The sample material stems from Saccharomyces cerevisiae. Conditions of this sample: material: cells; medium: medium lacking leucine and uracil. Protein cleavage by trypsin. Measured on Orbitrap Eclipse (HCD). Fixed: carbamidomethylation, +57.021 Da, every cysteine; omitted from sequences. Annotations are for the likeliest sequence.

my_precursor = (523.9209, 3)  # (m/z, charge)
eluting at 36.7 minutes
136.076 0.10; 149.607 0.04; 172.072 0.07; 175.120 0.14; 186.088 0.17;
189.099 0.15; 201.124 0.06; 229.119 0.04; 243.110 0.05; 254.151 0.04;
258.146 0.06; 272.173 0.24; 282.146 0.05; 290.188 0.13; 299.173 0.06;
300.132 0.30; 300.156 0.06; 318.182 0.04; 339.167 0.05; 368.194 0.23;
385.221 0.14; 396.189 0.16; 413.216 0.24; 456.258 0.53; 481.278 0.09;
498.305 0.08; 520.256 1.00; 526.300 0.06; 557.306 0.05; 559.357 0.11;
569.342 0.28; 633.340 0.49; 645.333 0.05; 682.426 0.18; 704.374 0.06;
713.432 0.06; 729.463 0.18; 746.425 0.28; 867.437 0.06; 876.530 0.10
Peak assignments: 175.120 [y1]; 272.173 [y2]; 557.306 [y4]; 704.374 [y5]; 867.437 [y6]; 136.076 [imm(Y)]
Likeliest peptide: AM(ox)EQGK(ac)YFK(ac)DPR, outside chance
Observed mass: 1568.741 Da